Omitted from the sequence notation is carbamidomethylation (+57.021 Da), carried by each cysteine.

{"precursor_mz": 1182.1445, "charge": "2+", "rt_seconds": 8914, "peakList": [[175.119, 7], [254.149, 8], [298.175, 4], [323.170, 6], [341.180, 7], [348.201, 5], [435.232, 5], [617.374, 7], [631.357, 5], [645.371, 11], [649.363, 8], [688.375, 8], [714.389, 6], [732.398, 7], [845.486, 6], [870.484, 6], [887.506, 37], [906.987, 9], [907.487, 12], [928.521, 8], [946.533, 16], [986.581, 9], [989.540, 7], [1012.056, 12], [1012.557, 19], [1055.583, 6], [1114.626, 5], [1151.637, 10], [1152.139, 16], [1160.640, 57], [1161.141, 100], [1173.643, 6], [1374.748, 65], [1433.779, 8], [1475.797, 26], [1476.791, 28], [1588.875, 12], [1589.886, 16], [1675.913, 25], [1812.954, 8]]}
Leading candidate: (carb)-PLSPLHSLTPYQVPFNAVALR, almost certain
Calculated mass: 2362.2798 Da; Error: -2.2 ppm; Intensity explained: 59%; From protein: Polynucleotide 5'-hydroxyl-kinase NOL9 (NOL9, Q5SY16); Protein's organism: Homo sapiens; Precursor neutral mass: 2362.274 Da; Residues whose order the peaks leave open: P1-L2, P4-L5, P10-Y11, P14-L20
Peaks accounted for: 175.12 = y1, 254.15 = b2, 298.18 = internal-LSP, 323.17 = b3-18, 341.18 = b3, 348.20 = internal-PLH, 435.23 = internal-SPLH, 649.36 = internal-PLHSLT, 688.38 = b6, 870.48 = b8-18, 887.51 = y8, 906.99 = y16(2+), 907.49 = y16(2+) iso1, 986.58 = y9, 989.54 = b9, 1012.06 = y18(2+), 1012.56 = y18(2+) iso1, 1055.58 = y19(2+), 1114.63 = y10, 1173.64 = p-17(2+), 1374.75 = y12, 1475.80 = y13, 1476.79 = b13, 1588.88 = y14, 1589.89 = y14 iso1, 1675.91 = y15, 1812.95 = y16

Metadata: The sample is from Homo sapiens. Protein cleavage by trypsin. Fragmented using HCD.